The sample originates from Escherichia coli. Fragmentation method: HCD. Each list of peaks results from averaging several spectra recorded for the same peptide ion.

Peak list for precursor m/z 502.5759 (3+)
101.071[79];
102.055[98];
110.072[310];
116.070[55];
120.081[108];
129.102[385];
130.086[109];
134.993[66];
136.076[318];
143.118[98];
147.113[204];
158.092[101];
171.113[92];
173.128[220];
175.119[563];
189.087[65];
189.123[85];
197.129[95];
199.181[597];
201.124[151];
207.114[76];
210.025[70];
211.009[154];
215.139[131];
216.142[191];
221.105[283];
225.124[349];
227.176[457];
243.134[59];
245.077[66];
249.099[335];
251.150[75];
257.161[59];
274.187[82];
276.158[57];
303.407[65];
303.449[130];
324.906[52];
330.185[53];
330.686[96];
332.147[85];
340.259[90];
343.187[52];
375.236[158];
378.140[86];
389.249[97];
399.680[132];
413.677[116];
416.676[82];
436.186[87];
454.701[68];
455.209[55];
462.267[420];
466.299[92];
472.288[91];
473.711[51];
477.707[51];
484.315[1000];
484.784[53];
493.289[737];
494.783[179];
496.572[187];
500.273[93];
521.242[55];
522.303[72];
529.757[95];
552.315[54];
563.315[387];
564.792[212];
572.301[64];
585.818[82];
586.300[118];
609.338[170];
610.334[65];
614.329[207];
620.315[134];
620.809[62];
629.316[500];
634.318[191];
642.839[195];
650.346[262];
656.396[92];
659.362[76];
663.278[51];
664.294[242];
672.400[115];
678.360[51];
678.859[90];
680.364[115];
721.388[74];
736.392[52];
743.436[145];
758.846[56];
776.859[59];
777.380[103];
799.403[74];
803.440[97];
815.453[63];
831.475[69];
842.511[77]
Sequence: Q[Gln->pyro-Glu]HEERYAGYTLR, probability 99%
Elemental formula: C66H96N20O21
Calculated monoisotopic mass: 1504.7059 Da
Protein: Inducible ornithine decarboxylase (speF, P24169)
Residues: 582-593
Species: Escherichia coli
Assigned peaks: 175.119 [y1], 389.249 [y3], 552.315 [y4], 609.338 [y5], 500.273 [y8²⁺], 564.792 [y9²⁺], 629.316 [y10²⁺], 249.099 [b2], 378.140 [b3], 663.278 [b5], 332.147 [b5²⁺], 413.677 [b6²⁺], 477.707 [b8²⁺], 158.092 [y1-NH3], 620.315 [y10-H2O²⁺], 620.809 [y10-NH3²⁺], 221.105 [a2], 496.572 [prec-H2O³⁺], 102.055 [Imm-E], 110.072 [Imm-H], 136.076 [Imm-Y], 610.334 [y5 M+1]